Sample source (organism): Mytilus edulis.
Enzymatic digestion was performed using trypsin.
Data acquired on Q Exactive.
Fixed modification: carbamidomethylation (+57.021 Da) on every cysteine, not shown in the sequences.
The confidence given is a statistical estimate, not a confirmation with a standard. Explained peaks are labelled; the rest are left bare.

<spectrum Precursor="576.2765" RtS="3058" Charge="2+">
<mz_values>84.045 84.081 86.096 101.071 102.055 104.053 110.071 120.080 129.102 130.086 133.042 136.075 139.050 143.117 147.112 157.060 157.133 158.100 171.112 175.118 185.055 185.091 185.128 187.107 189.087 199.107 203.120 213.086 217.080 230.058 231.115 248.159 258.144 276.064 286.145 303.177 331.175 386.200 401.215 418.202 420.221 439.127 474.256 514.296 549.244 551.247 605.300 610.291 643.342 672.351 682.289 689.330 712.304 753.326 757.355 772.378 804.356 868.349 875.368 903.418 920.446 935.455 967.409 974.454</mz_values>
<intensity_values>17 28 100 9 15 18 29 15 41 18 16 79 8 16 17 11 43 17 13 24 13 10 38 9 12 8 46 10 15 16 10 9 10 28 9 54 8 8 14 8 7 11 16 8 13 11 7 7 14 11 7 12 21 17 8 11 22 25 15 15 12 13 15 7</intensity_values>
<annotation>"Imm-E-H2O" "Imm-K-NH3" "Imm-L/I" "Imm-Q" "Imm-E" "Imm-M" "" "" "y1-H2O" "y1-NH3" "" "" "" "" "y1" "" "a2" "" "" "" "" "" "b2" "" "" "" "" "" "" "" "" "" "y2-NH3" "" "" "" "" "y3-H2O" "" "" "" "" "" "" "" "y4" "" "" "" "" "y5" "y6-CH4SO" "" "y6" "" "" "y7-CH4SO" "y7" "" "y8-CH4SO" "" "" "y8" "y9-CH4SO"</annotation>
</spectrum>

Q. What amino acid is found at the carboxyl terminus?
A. Lysine, written K.

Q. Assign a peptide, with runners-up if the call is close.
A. LAVDAMM[+15.9949]EQK, strong, 95%

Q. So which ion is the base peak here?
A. m/z 86.096: Imm-L/I, the immonium ion of leucine or isoleucine.